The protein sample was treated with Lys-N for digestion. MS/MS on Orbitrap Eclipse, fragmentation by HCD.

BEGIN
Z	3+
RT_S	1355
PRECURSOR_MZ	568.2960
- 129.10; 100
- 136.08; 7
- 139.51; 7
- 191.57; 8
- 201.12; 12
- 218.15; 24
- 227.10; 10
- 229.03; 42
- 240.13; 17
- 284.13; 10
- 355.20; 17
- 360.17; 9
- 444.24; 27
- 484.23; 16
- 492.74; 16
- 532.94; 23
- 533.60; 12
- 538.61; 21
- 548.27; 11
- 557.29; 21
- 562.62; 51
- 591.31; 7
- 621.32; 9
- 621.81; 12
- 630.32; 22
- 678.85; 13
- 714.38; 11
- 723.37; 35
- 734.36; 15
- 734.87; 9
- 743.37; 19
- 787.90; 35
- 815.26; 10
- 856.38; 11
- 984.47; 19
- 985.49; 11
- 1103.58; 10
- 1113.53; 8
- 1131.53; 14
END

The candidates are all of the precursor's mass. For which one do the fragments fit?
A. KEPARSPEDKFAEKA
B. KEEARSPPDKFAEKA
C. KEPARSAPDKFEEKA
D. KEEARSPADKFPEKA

D

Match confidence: 99%
Ion assignments: 218.15 is y(2), 444.24 is y(4), 591.31 is y(5), 723.37 is y(13)^2, 787.90 is y(14)^2, 984.47 is b(9), 492.74 is b(9)^2, 630.32 is b(11)^2, 678.85 is b(12)^2, 743.37 is b(13)^2, 201.12 is y(2)-NH3, 985.49 is y(9)-NH3, 714.38 is y(13)-H2O^2, 240.13 is b(2)-H2O, 484.23 is b(9)-NH3^2, 548.27 is b(10)-NH3^2, 621.32 is b(11)-H2O^2, 621.81 is b(11)-NH3^2, 734.36 is b(13)-H2O^2, 734.87 is b(13)-NH3^2, 562.62 is precursor-NH3^3, 227.10 is int(PE), 355.20 is int(PEK)